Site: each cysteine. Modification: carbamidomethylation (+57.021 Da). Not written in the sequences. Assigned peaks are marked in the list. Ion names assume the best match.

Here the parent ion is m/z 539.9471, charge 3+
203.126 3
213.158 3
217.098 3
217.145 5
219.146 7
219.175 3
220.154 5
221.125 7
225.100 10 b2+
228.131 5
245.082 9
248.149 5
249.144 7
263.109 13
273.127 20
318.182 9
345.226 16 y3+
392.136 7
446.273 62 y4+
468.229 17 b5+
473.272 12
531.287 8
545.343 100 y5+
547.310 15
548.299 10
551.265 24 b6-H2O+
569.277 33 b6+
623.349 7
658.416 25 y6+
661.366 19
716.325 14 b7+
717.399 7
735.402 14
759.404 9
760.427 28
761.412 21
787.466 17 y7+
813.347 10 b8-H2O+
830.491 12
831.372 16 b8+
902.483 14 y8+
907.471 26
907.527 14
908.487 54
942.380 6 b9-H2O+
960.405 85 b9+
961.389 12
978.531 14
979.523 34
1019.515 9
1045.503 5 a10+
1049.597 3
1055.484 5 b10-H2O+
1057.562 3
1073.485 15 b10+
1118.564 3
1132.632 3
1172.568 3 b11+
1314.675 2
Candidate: HSGSVTFDEIVTVAR (firm)
Modified residues: none
Precursor error: +2.2 ppm
Backbone bonds with an ion: 9 of 14
Neutral mass: 1616.819 Da
Residues the ladder does not order: H1-S2, G3-V5, V13-R15

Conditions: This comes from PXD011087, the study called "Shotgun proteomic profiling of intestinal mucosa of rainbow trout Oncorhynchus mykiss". The sample comes from Oncorhynchus mykiss. Conditions of this sample: material: posterior intestinal mucosa; treatment: Yersinia ruckeri biotype 1 (CSF007-82) bath exposure; time: 3 days post exposure; extract: FASP tryptic digest. Protease used: trypsin. Acquired on TripleTOF 5600.